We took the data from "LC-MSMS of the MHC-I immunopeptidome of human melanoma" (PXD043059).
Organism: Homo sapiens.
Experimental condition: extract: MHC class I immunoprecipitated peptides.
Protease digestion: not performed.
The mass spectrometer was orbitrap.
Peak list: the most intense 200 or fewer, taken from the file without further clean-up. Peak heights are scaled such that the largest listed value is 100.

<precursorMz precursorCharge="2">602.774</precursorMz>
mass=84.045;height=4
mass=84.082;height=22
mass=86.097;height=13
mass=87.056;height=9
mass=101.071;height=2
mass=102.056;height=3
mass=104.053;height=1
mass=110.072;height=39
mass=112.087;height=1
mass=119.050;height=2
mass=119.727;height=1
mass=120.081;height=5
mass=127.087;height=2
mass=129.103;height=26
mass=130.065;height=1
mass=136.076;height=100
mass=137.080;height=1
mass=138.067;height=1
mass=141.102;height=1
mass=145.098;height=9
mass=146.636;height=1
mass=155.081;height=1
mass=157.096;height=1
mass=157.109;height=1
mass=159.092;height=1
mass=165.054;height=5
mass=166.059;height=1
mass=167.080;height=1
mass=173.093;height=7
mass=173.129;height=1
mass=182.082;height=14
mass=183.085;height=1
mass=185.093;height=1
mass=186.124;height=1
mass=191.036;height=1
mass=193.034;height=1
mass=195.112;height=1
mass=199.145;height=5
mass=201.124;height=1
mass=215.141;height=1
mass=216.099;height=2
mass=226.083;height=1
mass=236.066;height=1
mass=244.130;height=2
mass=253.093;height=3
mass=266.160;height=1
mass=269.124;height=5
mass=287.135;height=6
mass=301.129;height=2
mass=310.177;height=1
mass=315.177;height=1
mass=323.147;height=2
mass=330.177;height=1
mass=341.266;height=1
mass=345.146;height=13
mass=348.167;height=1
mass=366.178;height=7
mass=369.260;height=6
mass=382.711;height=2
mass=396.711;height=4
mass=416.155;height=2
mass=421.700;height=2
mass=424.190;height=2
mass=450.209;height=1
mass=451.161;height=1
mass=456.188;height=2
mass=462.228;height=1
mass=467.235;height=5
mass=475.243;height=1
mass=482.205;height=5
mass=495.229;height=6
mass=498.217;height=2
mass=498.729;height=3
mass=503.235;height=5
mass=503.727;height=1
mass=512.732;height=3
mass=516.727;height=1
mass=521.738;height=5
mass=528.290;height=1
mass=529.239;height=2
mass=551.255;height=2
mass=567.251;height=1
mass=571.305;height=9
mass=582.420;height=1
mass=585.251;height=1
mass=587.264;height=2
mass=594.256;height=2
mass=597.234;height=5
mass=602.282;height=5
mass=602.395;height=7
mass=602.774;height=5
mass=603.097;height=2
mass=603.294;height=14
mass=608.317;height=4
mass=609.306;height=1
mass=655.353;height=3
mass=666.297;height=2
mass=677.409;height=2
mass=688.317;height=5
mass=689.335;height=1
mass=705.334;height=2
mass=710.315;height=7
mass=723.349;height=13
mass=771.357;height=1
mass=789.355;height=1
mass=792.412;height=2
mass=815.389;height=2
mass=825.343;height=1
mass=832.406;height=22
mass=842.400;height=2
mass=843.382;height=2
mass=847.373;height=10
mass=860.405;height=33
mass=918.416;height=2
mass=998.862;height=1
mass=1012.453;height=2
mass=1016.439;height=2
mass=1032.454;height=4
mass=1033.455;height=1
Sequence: ATNAHLDHYY
Conf.: near certain
Other possibilities: nothing close
Modifications: none
Formula: C54H73N15O17
Calculated monoisotopic mass: 1203.5309 Da
Explained intensity: 65%
Backbone bonds with an ion: 9 of 9
Species: Homo sapiens
Residues whose order the peaks leave open: none
Peak identities:
ion	m/z
immonium L/I	86.097
immonium N	87.056
immonium H	110.072
immonium Y	136.076
immonium Y iso1	137.080
a2	145.098
b2-H2O	155.081
b2	173.093
y1	182.082
y1 iso1	183.085
int TN	216.099
int DH	253.093
b3-H2O	269.124
b3	287.135
int HY	301.129
int NAH	323.147
y2	345.146
int HLD	366.178
int DHY	416.155
b8-H2O²⁺	421.700
y6²⁺	424.190
a5	467.235
y3	482.205
b5	495.229
b9-H2O²⁺	503.235
b9-NH3²⁺	503.727
y8²⁺	516.727
int LDHY	529.239
y9²⁺	567.251
parent-NH3²⁺	594.256
y4	597.234
parent²⁺	602.774
b6	608.317
b7-H2O	705.334
y5	710.315
b7	723.349
a8	832.406
b8-H2O	842.400
b8-NH3	843.382
y6	847.373
b8	860.405
y7	918.416
y8	1032.454
y8 iso1	1033.455